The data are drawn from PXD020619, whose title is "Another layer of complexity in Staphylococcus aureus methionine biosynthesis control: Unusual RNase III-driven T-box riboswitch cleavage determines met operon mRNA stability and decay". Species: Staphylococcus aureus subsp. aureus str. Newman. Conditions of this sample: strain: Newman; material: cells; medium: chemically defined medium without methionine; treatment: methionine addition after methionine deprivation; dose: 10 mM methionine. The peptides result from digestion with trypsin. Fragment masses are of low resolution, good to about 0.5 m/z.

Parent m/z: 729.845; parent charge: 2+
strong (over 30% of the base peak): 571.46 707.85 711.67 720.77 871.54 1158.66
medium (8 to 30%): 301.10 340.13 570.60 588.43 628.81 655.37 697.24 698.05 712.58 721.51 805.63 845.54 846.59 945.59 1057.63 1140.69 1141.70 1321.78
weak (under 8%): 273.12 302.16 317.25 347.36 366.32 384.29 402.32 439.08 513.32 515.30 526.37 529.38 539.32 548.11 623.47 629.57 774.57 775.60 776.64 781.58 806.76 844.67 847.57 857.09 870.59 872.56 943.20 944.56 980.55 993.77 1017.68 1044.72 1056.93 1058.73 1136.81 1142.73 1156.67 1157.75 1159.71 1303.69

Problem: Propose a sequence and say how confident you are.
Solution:
1. HYTWPTASAAMGR[Label:13C(6)15N(4)] [99%]

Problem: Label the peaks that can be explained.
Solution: b2 = 301.10 | b3-H2O = 384.29 | b3 = 402.32 | y5 = 515.30 | y10++ = 529.38 | b4 = 588.43 | y7-H2O = 655.37 | p-H2O++ = 720.77 | y8 = 774.57 | y9 = 871.54 | y9 iso1 = 872.56 | b8 = 944.56 | y10 = 1057.63 | y10 iso1 = 1058.73 | y11-H2O = 1140.69 | y11-H2O iso1 = 1141.70 | y11 = 1158.66 | y11 iso1 = 1159.71 | y12-H2O = 1303.69 | y12 = 1321.78

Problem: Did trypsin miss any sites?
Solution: Zero.

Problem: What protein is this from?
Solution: 33 kDa chaperonin (hslO, A6QEG4), residues 34 to 46.

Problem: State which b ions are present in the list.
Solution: b2, b3, b4 and b8.

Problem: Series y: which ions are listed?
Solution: y5, y8, y9, y10, y11 and y12.